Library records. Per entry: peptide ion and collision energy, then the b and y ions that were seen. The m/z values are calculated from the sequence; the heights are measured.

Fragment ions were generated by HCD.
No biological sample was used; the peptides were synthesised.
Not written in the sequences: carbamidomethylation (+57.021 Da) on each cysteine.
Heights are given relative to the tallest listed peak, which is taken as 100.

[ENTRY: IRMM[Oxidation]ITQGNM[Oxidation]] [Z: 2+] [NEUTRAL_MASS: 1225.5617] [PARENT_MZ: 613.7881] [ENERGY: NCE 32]
|mass/charge|I(rel) %|ion|
|---:|---:|---:|
|166.053|100|y1+|
|270.192|8|b2+|
|280.096|28|y2+|
|331.180|1|b5++|
|337.118|22|y3+|
|381.704|8|b6++|
|445.733|3|b7++|
|465.176|8|y4+|
|474.244|4|b8++|
|531.265|6|b9++|
|548.268|23|b4+|
|566.224|13|y5+|
|661.352|85|b5+|
|762.400|37|b6+|
|890.459|37|b7+|
|947.480|22|b8+|
|1061.523|23|b9+|
//

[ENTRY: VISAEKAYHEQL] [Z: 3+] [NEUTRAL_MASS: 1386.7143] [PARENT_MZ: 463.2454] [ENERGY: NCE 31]
|mass/charge|I(rel) %|ion|
|---:|---:|---:|
|132.102|25|y1+|
|213.160|22|b2+|
|260.160|12|y2+|
|300.192|3|b3+|
|389.203|4|y3+|
|444.732|8|y7++|
|509.254|10|y8++|
|526.262|11|y4+|
|544.772|12|y9++|
|588.288|100|y10++|
|644.830|26|y11++|
|689.325|7|y5+|
|760.362|15|y6+|
|888.457|11|y7+|
|1017.500|7|y8+|
//

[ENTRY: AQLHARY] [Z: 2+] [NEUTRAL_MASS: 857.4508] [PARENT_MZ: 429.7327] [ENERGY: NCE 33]
|mass/charge|I(rel) %|ion|
|---:|---:|---:|
|182.081|12|y1+|
|200.103|64|b2+|
|273.643|37|y4++|
|313.187|3|b3+|
|330.185|14|y5++|
|338.182|9|y2+|
|339.196|3|b6++|
|394.214|5|y6++|
|409.219|43|y3+|
|450.246|2|b4+|
|546.278|95|y4+|
|659.362|100|y5+|
|787.421|6|y6+|
//